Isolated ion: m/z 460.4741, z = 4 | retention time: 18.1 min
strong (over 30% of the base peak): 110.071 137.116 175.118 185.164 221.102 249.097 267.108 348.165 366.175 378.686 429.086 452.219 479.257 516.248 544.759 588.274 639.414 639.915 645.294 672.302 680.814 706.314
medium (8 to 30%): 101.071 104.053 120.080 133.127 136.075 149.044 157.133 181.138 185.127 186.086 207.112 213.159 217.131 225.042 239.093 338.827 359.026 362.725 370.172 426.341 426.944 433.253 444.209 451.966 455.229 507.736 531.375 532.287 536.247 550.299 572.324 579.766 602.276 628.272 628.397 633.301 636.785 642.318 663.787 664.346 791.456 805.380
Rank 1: EHVIANSGQFHC(+57.02)QRR
Assignment confidence: 99%
Alternative assignments: nothing close
Modified residues: carbamidomethylation on C12; Chemical formula: C76H119N29O23S; Share of listed intensity explained: 65%; Protein match: Nck-associated protein 1-like (NCKAP1L, P55160); Protein positions: 327-341; Residues the ladder does not order: E1-H2, H11-R14
Assignments: 101.07 immonium Q, 110.07 immonium H, 120.08 immonium F, 157.13 int. IA-CO, 175.12 y1, 185.13 int. IA, 185.16 int. VI-CO, 186.09 int. AN, 213.16 int. VI, 249.10 b2-H2O, 267.11 b2, 348.17 b3-H2O, 366.18 b3, 370.17 y5-NH3 2+, 378.69 y5 2+, 452.22 y6 2+, 479.26 b4, 507.74 y7-NH3 2+, 516.25 y7 2+, 532.29 b5-H2O, 536.25 y8-NH3 2+, 544.76 y8 2+, 550.30 b5, 579.77 y9-NH3 2+, 588.27 y9 2+, 602.28 y4-NH3, 636.79 y10-NH3 2+, 645.29 y10 2+, 672.30 y11-NH3 2+, 680.81 y11 2+

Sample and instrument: Organism of origin: Homo sapiens. Cleavage enzyme: trypsin. These are HCD spectra.